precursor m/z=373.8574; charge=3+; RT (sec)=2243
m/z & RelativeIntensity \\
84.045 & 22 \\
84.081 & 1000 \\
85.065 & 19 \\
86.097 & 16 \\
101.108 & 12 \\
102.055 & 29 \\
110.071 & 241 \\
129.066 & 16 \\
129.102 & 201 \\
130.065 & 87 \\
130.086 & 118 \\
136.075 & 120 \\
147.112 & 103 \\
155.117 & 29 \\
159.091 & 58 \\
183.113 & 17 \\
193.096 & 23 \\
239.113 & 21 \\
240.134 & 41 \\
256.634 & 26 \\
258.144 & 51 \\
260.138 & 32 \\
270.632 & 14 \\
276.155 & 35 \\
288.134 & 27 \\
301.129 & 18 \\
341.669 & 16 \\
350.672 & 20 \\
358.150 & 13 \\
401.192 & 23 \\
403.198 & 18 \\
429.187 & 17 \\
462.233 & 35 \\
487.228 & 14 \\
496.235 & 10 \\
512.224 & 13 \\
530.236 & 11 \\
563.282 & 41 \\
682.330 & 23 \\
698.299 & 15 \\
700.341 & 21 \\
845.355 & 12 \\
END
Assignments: immonium E-H2O (84.045) | immonium K-NH3 (84.081) | a1 (101.108) | immonium E (102.055) | immonium H (110.071) | y1-H2O (129.102) | y1-NH3 (130.086) | immonium Y (136.075) | y1 (147.112) | immonium W (159.091) | b2-NH3 (183.113) | b3-NH3 (240.134) | y2-H2O (258.144) | b5-NH3++ (270.632) | y2 (276.155) | y5-H2O++ (341.669) | y5++ (350.672) | int. GYH (358.150) | b4-NH3 (403.198) | int. AGYH (429.187) | y3 (462.233) | b8++ (487.228) | y8++ (496.235) | y4 (563.282) | y5-H2O (682.330) | y5 (700.341)
ID: KAGYHTWEK (prob. 99%)
PTMs: none
Mass error: -0.5 ppm
Backbone bonds with an ion: 6 of 8
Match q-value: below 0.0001
Order not fixed by the main ion series: A2-Y4

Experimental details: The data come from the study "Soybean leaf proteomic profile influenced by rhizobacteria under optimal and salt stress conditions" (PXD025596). Sample from Glycine max. Sample conditions: material: leaf; setting: growth chamber, vermiculite; time: 28 days after planting. Enzyme: trypsin. Data were collected on Q Exactive HF.